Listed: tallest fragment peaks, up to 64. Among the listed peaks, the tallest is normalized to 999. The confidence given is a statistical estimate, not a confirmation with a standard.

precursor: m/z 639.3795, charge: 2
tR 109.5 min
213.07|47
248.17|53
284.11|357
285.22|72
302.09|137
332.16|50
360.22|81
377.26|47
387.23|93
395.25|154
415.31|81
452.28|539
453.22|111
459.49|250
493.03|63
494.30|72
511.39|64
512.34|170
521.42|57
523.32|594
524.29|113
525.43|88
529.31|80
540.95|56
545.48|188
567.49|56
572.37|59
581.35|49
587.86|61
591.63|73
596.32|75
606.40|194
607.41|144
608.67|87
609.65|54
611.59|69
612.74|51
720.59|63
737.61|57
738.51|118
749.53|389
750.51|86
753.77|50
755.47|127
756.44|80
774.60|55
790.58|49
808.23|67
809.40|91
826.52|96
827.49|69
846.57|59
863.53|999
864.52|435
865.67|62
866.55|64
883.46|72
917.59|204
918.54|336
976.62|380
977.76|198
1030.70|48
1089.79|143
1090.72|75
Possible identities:
* STLINLIAGFTK (0.99)
Modified residues: none
Elemental formula: C59H100N14O17
Calculated mass: 1276.7391 Da
Explained intensity: 69%
Neutral mass: 1276.744 Da
Order not shown by the fragments: S1-T2, T11-K12
Explained peaks: {"248.17": "y2", "395.25": "y3", "452.28": "y4", "523.32": "y5", "749.53": "y7", "863.53": "y8", "976.62": "y9", "1089.79": "y10", "545.48": "y10++", "302.09": "b3", "415.31": "b4", "529.31": "b5", "755.47": "b7", "826.52": "b8", "883.46": "b9", "1030.70": "b10", "377.26": "y3-H2O", "846.57": "y8-NH3", "284.11": "b3-H2O", "511.39": "b5-H2O", "512.34": "b5-NH3", "737.61": "b7-H2O", "738.51": "b7-NH3", "866.55": "b9-NH3", "387.23": "a4", "453.22": "y4 M+1", "524.29": "y5 M+1", "750.51": "y7 M+1", "756.44": "b7 M+1", "864.52": "y8 M+1", "977.76": "y9 M+1", "1090.72": "y10 M+1"}

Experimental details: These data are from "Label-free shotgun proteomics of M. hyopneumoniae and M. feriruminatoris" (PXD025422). Organisms in this study: Mesomycoplasma hyopneumoniae 232 and Mycoplasma feriruminatoris. Recorded for this sample: strain: 232; material: cells; medium: Hayflick medium without glucose with 0.5% sodium pyruvate; time: 48 h growth. Digested with trypsin. Setup: LTQ Orbitrap Velos, CID. Fragment masses are of low resolution, good to about 0.5 m/z.